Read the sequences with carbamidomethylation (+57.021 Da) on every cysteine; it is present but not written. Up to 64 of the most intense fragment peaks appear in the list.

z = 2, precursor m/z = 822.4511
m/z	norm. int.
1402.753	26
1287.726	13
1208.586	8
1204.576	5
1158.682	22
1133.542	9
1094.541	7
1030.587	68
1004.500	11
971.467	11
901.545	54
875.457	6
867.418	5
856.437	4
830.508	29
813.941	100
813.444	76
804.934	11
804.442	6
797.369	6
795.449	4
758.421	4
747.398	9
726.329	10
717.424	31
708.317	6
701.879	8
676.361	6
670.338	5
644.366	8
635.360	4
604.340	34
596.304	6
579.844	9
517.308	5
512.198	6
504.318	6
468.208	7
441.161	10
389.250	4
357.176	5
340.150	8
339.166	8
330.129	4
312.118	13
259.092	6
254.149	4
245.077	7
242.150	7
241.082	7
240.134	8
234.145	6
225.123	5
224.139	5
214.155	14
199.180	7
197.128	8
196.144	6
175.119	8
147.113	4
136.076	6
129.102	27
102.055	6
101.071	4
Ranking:
#1 QLDEKEALISQLTR (prob. 99%)
Elemental formula: C70H122N20O25 | Calculated monoisotopic mass: 1642.8890 Da | Share of listed intensity explained: 72% | Bond coverage: 12 of 13 | Taxon: Homo sapiens | Measured neutral mass: 1642.888 Da
Interpreted peaks:
| m/z | ion |
|---|---|
| 101.071 | a1 |
| 102.055 | imm(E) |
| 175.119 | y1 |
| 214.155 | a2 |
| 224.139 | b2-H2O |
| 225.123 | b2-NH3 |
| 242.150 | b2 |
| 245.077 | internal DE |
| 339.166 | b3-H2O |
| 340.150 | b3-NH3 |
| 357.176 | b3 |
| 389.250 | y3 |
| 468.208 | b4-H2O |
| 517.308 | y4 |
| 579.844 | y10++ |
| 596.304 | b5-H2O |
| 604.340 | y5 |
| 635.360 | y11-H2O++ |
| 644.366 | y11++ |
| 676.361 | b12-NH3++ |
| 701.879 | y12++ |
| 717.424 | y6 |
| 726.329 | b6-NH3 |
| 758.421 | y13++ |
| 797.369 | b7-NH3 |
| 813.444 | parent-H2O++ |
| 813.941 | parent-NH3++ |
| 830.508 | y7 |
| 901.545 | y8 |
| 1030.587 | y9 |
| 1158.682 | y10 |
| 1287.726 | y11 |
| 1402.753 | y12 |

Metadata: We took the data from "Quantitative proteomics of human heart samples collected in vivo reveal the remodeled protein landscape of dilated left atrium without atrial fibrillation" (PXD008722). The sample analysed here came from Homo sapiens. Experimental condition: material: right atrium biopsy; clinical group: mitral valve regurgitation; fraction: 5. The enzyme used for digestion was trypsin. The instrument was Q Exactive, and the fragmentation method was HCD.